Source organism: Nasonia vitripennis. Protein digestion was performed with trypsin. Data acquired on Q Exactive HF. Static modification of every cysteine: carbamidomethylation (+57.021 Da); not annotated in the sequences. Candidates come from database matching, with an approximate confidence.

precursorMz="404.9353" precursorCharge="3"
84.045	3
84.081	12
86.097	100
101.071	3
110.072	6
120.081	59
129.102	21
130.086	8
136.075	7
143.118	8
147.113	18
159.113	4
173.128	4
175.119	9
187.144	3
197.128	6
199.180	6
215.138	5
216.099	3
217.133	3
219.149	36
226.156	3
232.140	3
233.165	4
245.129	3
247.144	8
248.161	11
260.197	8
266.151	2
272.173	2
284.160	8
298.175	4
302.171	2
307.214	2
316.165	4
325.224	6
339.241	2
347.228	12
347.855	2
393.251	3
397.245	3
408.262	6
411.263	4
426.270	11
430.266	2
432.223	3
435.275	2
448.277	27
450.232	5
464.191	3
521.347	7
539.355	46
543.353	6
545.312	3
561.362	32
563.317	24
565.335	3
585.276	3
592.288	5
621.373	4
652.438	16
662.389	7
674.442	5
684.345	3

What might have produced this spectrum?
KPVTLILTSLK (99%)

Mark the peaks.
immonium L/I 86.10; b5 539.36; y5 561.36; y4 448.28; y1-H2O 129.10; y1 147.11; b6 652.44; immonium K-NH3 84.08; y3 347.23; b4 426.27; y1-NH3 130.09; internal LTS-H2O 284.16; y2 260.20; b5-H2O 521.35; y5-H2O 543.35; b3 325.22; internal PV 197.13; b4-H2O 408.26; internal TL 215.14; y6 674.44; internal PVTL 411.26; internal PVT 298.18; internal TL-CO 187.14; b2 226.16; b3-H2O 307.21; y4-H2O 430.27; internal LTS 302.17

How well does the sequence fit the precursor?
The error is -1.0 ppm relative to the theoretical m/z of 404.9357.

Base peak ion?
The m/z 86.097 peak is immonium L/I, meaning the immonium ion of leucine or isoleucine.